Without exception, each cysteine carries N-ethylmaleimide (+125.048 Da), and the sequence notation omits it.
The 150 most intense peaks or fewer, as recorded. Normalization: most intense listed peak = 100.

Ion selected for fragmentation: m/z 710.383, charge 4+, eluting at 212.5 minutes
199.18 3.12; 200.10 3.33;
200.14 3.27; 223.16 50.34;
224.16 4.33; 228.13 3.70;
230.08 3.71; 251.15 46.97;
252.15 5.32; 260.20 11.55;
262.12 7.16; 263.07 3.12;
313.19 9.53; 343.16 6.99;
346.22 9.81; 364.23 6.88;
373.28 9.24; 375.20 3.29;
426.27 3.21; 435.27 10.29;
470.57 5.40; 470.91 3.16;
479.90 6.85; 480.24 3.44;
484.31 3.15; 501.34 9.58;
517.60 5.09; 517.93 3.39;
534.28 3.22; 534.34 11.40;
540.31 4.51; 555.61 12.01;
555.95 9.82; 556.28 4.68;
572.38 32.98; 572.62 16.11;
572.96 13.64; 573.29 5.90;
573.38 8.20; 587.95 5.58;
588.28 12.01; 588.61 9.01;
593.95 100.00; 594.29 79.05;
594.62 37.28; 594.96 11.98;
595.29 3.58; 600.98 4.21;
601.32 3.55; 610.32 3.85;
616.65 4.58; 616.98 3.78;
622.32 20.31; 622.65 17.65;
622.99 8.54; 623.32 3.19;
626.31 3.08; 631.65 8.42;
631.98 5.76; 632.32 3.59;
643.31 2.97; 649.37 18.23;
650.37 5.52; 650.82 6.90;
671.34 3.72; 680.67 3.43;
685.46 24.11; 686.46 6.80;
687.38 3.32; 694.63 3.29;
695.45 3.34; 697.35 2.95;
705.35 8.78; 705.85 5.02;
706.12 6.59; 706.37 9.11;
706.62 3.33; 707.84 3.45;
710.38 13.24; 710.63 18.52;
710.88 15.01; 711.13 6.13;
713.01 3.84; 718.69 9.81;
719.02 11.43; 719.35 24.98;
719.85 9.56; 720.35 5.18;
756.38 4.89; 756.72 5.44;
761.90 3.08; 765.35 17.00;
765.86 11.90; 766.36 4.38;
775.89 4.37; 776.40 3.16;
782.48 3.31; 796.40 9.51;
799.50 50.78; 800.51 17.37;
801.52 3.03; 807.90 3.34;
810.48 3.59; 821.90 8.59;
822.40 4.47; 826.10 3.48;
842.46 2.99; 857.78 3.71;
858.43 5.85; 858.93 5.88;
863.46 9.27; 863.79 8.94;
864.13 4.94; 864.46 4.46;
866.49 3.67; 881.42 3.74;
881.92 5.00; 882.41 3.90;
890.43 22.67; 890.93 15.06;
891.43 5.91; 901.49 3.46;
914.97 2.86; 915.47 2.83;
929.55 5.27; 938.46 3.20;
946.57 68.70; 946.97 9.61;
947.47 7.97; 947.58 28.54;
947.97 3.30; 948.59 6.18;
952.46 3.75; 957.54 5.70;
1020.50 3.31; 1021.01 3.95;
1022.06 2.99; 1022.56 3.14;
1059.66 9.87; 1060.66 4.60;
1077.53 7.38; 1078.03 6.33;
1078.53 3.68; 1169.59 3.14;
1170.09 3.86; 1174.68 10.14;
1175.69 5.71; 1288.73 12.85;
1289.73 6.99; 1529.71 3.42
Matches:
1. HILAVDM(+15.99)FNKDHLNDIFNLAQLLK - 99%
PTMs: oxidation on M7
Intensity explained: 78%
Cleavages seen: 18 of 23
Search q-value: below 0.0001
Species: Drosophila melanogaster
Residues whose order the peaks leave open: H1-I2, F8-D11, L23-K24
Identified fragments:
- 260.20: y2
- 373.28: y3
- 501.34: y4
- 572.38: y5
- 685.46: y6
- 799.50: y7
- 946.57: y8
- 1059.66: y9
- 1174.68: y10
- 1288.73: y11
- 1022.06: y17(2+)
- 863.46: y22(3+)
- 251.15: b2
- 364.23: b3
- 435.27: b4
- 534.34: b5
- 649.37: b6
- 796.40: b7
- 650.82: b11(2+)
- 719.35: b12(2+)
- 479.90: b12(3+)
- 775.89: b13(2+)
- 517.60: b13(3+)
- 555.61: b14(3+)
- 890.43: b15(2+)
- 593.95: b15(3+)
- 946.97: b16(2+)
- 631.65: b16(3+)
- 1020.50: b17(2+)
- 680.67: b17(3+)
- 1077.53: b18(2+)
- 718.69: b18(3+)
- 756.38: b19(3+)
- 1169.59: b20(2+)
- 484.31: y4-NH3
- 782.48: y7-NH3
- 929.55: y8-NH3
- 346.22: b3-H2O
- 881.42: b15-H2O(2+)
- 881.92: b15-NH3(2+)
- 938.46: b16-NH3(2+)
- 223.16: a2
- 706.12: parent-NH3(4+)
- 710.38: parent(4+)
- 200.10: int(AQ)
- 200.14: int(LN-CO)
- 228.13: int(LN)
- 230.08: int(ND)
- 262.12: int(FN)
- 263.07: int(DM(+15.99))
- 313.19: int(LAQ)
- 343.16: int(LND)
- 375.20: int(IFN)
- 426.27: int(LAQL)
- 224.16: a2 iso1
- 252.15: b2 iso1
- 480.24: b12(3+) iso1
- 517.93: b13(3+) iso1
- 555.95: b14(3+) iso1
- 556.28: b14(3+) iso2
- 594.29: b15(3+) iso1
- 594.62: b15(3+) iso2
- 594.96: b15(3+) iso3
- 631.98: b16(3+) iso1
- 632.32: b16(3+) iso2
- 650.37: b6 iso1
- 686.46: y6 iso1
- 706.37: parent-NH3(4+) iso1
- 706.62: parent-NH3(4+) iso2
- 710.63: parent(4+) iso1
- 710.88: parent(4+) iso2
- 711.13: parent(4+) iso3
- 719.02: b18(3+) iso1
- 719.85: b12(2+) iso1
- 720.35: b12(2+) iso2
- 756.72: b19(3+) iso1
- 776.40: b13(2+) iso1
- 800.51: y7 iso1
- 801.52: y7 iso2
- 863.79: y22(3+) iso1
- 864.13: y22(3+) iso2
- 864.46: y22(3+) iso3
- 882.41: b15-NH3(2+) iso1
- 890.93: b15(2+) iso1
- 891.43: b15(2+) iso2
- 947.47: b16(2+) iso1
- 947.58: y8 iso1
- 947.97: b16(2+) iso2
- 1021.01: b17(2+) iso1
- 1022.56: y17(2+) iso1
- 1060.66: y9 iso1
- 1078.03: b18(2+) iso1
- 1078.53: b18(2+) iso2
- 1170.09: b20(2+) iso1
- 1175.69: y10 iso1
- 1289.73: y11 iso1

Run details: The sample was prepared from Drosophila melanogaster. The sample: strain: S2R+; material: cells; genotype: control knockdown (lacZ dsRNA). Digestion of the proteins employed trypsin. Recorded with HCD fragmentation (instrument: Q Exactive Plus).